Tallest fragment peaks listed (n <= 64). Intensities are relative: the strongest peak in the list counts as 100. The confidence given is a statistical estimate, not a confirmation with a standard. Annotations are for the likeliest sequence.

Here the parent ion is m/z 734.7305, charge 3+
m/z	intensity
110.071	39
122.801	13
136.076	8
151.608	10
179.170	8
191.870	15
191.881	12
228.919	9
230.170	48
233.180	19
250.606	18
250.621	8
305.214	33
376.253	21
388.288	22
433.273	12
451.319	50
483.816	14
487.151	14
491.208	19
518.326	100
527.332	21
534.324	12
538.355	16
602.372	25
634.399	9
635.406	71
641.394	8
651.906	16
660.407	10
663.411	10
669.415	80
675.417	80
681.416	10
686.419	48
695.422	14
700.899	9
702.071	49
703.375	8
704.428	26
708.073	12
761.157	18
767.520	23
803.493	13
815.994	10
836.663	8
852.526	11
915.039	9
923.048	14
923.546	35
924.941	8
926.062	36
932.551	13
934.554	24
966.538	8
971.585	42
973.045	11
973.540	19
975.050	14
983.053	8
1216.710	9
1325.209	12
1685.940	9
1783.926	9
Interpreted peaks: 305.21: cleaved tag, 376.25: b1, 433.27: b2, 451.32: y1, 483.82: b4 2+, 518.33: b5-H3PO4 2+, 534.32: b3, 538.36: y2, 602.37: b7-H3PO4 2+, 635.41: y3, 651.91: b8-H3PO4 2+, 700.90: b8 2+, 702.07: precursor-H3PO4 3+, 704.43: y4-H3PO4, 803.49: y5-H3PO4, 971.59: y7-H3PO4
Putative IDs: {"[TMTpro]-AGTK[TMTpro]S[Phospho]PAVS[Phospho]PSK[TMTpro]": "99%"}
Modified residues: a TMTpro tag on the N-terminus, a TMTpro tag on K4, phosphorylation on S5, phosphorylation on S9 and a TMTpro tag on K12; Calculated monoisotopic mass: 2201.1680 Da; Share of listed intensity explained: 37%; Bonds covered: 8 of 11; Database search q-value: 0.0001; Protein match: Beta-adducin (Add2, Q9QYB8); Protein positions: 610-621; Organism: Mus musculus; Neutral mass: 2201.170 Da; Order not fixed by the main ion series: S5-V8

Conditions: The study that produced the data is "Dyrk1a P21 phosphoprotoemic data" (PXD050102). Source organism: Mus musculus. Experimental condition: material: whole brain; time: postnatal day 21; extract: phosphopeptide immunoaffinity enrichment. The proteins were cleaved with trypsin. The instrument was Orbitrap Fusion, and the fragmentation method was HCD.